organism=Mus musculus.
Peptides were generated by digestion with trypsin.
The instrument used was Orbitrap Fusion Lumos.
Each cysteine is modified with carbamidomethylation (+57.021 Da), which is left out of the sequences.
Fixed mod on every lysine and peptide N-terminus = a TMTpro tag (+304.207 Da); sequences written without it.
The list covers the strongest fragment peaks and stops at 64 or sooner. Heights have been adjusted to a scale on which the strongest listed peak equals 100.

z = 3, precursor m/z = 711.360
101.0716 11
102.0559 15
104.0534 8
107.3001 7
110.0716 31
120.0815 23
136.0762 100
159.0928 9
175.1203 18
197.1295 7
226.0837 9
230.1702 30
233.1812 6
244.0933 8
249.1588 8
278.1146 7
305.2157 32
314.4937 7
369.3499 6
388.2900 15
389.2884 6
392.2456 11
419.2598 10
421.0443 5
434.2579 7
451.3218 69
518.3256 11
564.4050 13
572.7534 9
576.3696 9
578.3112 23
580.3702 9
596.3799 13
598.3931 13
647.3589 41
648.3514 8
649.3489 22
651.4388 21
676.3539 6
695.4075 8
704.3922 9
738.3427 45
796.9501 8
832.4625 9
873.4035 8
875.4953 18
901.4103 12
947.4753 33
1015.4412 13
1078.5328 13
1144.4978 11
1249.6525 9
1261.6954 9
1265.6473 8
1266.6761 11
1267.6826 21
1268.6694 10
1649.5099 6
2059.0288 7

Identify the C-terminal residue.
K = lysine.

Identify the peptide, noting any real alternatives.
SADCYNEIYNFK (confidence 0.99)

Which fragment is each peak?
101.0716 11 n/a
102.0559 15 imm(E)
104.0534 8 n/a
107.3001 7 n/a
110.0716 31 n/a
120.0815 23 imm(F)
136.0762 100 imm(Y)
159.0928 9 n/a
175.1203 18 n/a
197.1295 7 n/a
226.0837 9 n/a
230.1702 30 n/a
233.1812 6 n/a
244.0933 8 n/a
249.1588 8 n/a
278.1146 7 n/a
305.2157 32 whole tag
314.4937 7 n/a
369.3499 6 n/a
388.2900 15 n/a
389.2884 6 n/a
392.2456 11 b1
419.2598 10 n/a
421.0443 5 n/a
434.2579 7 n/a
451.3218 69 y1
518.3256 11 n/a
564.4050 13 n/a
572.7534 9 n/a
576.3696 9 n/a
578.3112 23 b3
580.3702 9 n/a
596.3799 13 n/a
598.3931 13 y2
647.3589 41 n/a
648.3514 8 n/a
649.3489 22 n/a
651.4388 21 n/a
676.3539 6 n/a
695.4075 8 y3-NH3
704.3922 9 n/a
738.3427 45 b4
796.9501 8 n/a
832.4625 9 n/a
873.4035 8 n/a
875.4953 18 y4
901.4103 12 b5
947.4753 33 n/a
1015.4412 13 b6
1078.5328 13 n/a
1144.4978 11 b7
1249.6525 9 n/a
1261.6954 9 n/a
1265.6473 8 n/a
1266.6761 11 n/a
1267.6826 21 n/a
1268.6694 10 n/a
1649.5099 6 n/a
2059.0288 7 n/a

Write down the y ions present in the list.
y1, y2 and y4.

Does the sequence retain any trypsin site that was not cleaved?
Zero.

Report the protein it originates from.
Transmembrane protein 87A (Tmem87a, Q8BXN9), residues 86 to 97.

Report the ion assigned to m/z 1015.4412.
The peak at m/z 1015.4412 belongs to b6, i.e. the first 6 residues (SADCYN), charge 1+.